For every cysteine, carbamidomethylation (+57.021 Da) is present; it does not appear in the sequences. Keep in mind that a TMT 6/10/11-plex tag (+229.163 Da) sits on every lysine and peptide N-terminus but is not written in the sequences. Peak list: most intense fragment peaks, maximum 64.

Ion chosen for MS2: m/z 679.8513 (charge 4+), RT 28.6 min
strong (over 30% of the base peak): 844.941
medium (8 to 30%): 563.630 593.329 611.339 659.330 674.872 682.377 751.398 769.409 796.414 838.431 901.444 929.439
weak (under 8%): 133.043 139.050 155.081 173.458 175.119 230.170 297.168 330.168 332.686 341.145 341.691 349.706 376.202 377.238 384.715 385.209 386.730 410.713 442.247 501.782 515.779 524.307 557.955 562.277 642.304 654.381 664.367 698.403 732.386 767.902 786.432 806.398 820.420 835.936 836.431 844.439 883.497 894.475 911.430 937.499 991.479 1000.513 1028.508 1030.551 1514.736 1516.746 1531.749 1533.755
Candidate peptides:
#1 FFSASCVPGADKGQFPNLCR	0.99
Molecular formula: C115[13C]8H188N30[15N]2O33S2
Error: +3.5 ppm
Matched intensity: 78%
Backbone bonds with an ion: 16 of 19
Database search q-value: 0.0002
Protein: Lactotransferrin (LTF, P02788)
Fragment matches: 175.12 is y1, 562.28 is y4, 659.33 is y5, 330.17 is y5^2+, 806.40 is y6, 991.48 is y8, 674.87 is y9^2+, 732.39 is y10^2+, 767.90 is y11^2+, 796.41 is y12^2+, 844.94 is y13^2+, 563.63 is y13^3+, 894.48 is y14^2+, 377.24 is b1, 524.31 is b2, 611.34 is b3, 682.38 is b4, 769.41 is b5, 929.44 is b6, 1028.51 is b7, 642.30 is y5-17, 835.94 is y13-18^2+, 836.43 is y13-17^2+, 593.33 is b3-18, 664.37 is b4-18, 751.40 is b5-18, 911.43 is b6-18, 654.38 is a4, 901.44 is a6, 1000.51 is a7, 155.08 is PG internal, 341.15 is PGAD internal, 698.40 is PGADK internal, 133.04 is immonium C(cam), 230.17 is whole tag

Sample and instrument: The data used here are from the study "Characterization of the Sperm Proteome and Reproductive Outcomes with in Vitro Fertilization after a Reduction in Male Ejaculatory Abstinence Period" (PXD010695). Sample: Homo sapiens. The sample: material: sperm from semen; clinical group: normal. Enzyme used for proteolysis: trypsin. Fragment spectra were generated by HCD and measured on Orbitrap Fusion.